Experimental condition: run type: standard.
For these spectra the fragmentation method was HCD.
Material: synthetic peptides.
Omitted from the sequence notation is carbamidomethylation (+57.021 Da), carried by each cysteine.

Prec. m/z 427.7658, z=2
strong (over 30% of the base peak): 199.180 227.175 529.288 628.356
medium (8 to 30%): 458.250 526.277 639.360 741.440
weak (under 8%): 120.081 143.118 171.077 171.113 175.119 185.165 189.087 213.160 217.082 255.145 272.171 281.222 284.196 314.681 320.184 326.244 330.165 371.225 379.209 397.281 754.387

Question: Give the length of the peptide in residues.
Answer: Peptide length = 7 residues.

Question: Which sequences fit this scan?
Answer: LLVAWPR
Conf.: very strong, 99%

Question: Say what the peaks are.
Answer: {"y1 +R": 175.119, "y2 +P": 272.171, "y3 +W": 458.250, "y4 +A": 529.288, "y5 +V": 628.356, "y5(2+)": 314.681, "y6 +L": 741.440, "y6(2+)": 371.225, "b2 +LL": 227.175, "b3 +V": 326.244, "b4 +A": 397.281, "y2-17": 255.145, "a2": 199.180, "int VA-28": 143.118, "int VA": 171.113, "int LV-28": 185.165, "int LV": 213.160, "int LVA": 284.196}